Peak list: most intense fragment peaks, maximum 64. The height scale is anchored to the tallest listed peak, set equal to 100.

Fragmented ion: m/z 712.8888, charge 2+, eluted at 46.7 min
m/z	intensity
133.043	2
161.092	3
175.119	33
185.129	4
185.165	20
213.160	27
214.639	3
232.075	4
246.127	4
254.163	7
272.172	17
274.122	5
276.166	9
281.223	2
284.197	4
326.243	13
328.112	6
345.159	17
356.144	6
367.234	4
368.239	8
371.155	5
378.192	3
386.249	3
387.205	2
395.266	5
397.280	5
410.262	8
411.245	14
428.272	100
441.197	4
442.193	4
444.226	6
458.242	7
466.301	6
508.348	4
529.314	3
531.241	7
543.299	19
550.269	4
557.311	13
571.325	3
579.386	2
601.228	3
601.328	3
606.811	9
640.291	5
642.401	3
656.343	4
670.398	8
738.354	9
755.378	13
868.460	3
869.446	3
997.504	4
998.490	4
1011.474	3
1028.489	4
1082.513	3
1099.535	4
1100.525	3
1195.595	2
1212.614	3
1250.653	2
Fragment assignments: 175.119 -> y1 +R, 428.272 -> y3 +PR, 543.299 -> y4 +D, 755.378 -> y6 +PD, 378.192 -> y6^2, 868.460 -> y7 +L, 1028.489 -> y8 +C[Carbamidomethyl], 1099.535 -> y9 +A, 550.269 -> y9^2, 1212.614 -> y10 +L, 606.811 -> y10^2, 656.343 -> y11^2 +V, 213.160 -> b2 +IV, 326.243 -> b3 +L, 397.280 -> b4 +A, 557.311 -> b5 +C[Carbamidomethyl], 670.398 -> b6 +L, 997.504 -> b9 +PDD, 1250.653 -> b11 +PR, 410.262 -> y3-18, 411.245 -> y3-17, 738.354 -> y6-17, 1011.474 -> y8-17, 1082.513 -> y9-17, 1195.595 -> y10-17, 185.165 -> a2, 529.314 -> a5, 642.401 -> a6, 185.129 -> int. LA, 232.075 -> int. AC[Carbamidomethyl], 246.127 -> int. C[Carbamidomethyl]L-28, 254.163 -> int. PR, 274.122 -> int. C[Carbamidomethyl]L, 284.197 -> int. VLA, 328.112 -> int. PDD, 345.159 -> int. LAC[Carbamidomethyl], 441.197 -> int. LPDD, 444.226 -> int. VLAC[Carbamidomethyl], 458.242 -> int. LAC[Carbamidomethyl]L, 133.043 -> imm. C(cam), 998.490 -> b9 isotope, 1100.525 -> y9 isotope
Peptide call: IVLAC[Carbamidomethyl]LPDDPRR - firm, 99%
Calculated monoisotopic mass: 1423.7606 Da
Mass error: +1.7 ppm
Matched intensity: 79%
Backbone bonds with an ion: 9 of 11
Precursor neutral mass: 1423.763 Da

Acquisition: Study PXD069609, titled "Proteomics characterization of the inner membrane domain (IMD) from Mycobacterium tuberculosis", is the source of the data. The sample analysed here came from Mycobacterium tuberculosis TBR27. Recorded for this sample: material: inner membrane domain fraction; medium: Middlebrook 7H9 with OADC. Protein digestion was performed with trypsin. The mass spectrometer was Q Exactive.